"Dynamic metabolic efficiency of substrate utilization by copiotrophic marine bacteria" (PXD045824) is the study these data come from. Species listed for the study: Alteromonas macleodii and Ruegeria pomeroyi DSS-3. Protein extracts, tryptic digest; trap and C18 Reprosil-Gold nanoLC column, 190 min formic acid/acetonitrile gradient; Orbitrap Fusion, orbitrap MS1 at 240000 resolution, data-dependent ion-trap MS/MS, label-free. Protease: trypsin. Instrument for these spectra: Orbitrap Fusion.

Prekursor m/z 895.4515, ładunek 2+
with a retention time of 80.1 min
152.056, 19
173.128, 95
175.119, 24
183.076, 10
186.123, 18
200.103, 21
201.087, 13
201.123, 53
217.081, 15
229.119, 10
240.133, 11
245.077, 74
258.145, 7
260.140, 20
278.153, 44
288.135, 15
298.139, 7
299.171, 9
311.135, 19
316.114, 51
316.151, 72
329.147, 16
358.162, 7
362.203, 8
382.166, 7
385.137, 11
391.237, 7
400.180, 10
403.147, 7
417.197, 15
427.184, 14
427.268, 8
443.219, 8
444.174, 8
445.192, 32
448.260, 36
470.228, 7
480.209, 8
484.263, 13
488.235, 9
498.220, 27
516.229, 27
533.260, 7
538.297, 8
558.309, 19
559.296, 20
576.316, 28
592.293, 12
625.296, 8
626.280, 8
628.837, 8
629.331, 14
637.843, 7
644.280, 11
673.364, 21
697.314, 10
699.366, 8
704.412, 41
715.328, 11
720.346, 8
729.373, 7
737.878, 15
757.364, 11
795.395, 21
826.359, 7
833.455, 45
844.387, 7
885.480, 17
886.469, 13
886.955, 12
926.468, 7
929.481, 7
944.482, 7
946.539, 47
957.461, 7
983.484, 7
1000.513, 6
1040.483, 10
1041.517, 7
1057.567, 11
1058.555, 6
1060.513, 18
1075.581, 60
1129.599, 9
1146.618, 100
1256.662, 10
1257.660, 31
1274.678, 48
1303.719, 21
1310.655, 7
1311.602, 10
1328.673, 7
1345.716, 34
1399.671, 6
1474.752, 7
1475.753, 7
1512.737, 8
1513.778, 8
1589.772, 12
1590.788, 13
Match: SLDEAQAEIEKQGLMK, 0.99
Chemical formula: C75H128N20O28S
Mass error: -2.4 ppm
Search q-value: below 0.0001
Protein: Aminotransferase, class III (SPO3471, Q5LMU1)
Protein positions: 446-461
Order not shown by the fragments: S1-L2, M15-K16
Peak identities: 278.153 (y2 +MK) | 391.237 (y3 +L) | 448.260 (y4 +G) | 576.316 (y5 +Q) | 704.412 (y6 +K) | 833.455 (y7 +E) | 946.539 (y8 +I) | 1075.581 (y9 +E) | 538.297 (y9^2+) | 1146.618 (y10 +A) | 1274.678 (y11 +Q) | 637.843 (y11^2+) | 1345.716 (y12 +A) | 673.364 (y12^2+) | 1474.752 (y13 +E) | 737.878 (y13^2+) | 1589.772 (y14 +D) | 795.395 (y14^2+) | 201.123 (b2 +SL) | 316.151 (b3 +D) | 445.192 (b4 +E) | 516.229 (b5 +A) | 715.328 (b7 +QA) | 957.461 (b9 +EI) | 1399.671 (b13) | 559.296 (y5-17) | 1057.567 (y9-18) | 1058.555 (y9-17) | 1129.599 (y10-17) | 1256.662 (y11-18) | 1257.660 (y11-17) | 628.837 (y11-18^2+) | 629.331 (y11-17^2+) | 729.373 (y13-17^2+) | 298.139 (b3-18) | 427.184 (b4-18) | 498.220 (b5-18) | 626.280 (b6-18) | 697.314 (b7-18) | 826.359 (b8-18) | 173.128 (a2) | 417.197 (a4) | 488.235 (a5) | 183.076 (internal EA-18) | 200.103 (internal AQ) | 201.087 (internal EA) | 217.081 (internal DE-28) | 229.119 (internal LD) | 240.133 (internal EK-18) | 245.077 (internal DE) | 258.145 (internal EK) | 299.171 (internal QGL) | 311.135 (internal EAQ-18) | 316.114 (internal DEA) | 329.147 (internal EAQ) | 358.162 (internal LDE) | 400.180 (internal EAQA) | 427.268 (internal KQGL) | 444.174 (internal DEAQ) | 1475.753 (y13 13C) | 1590.788 (y14 13C)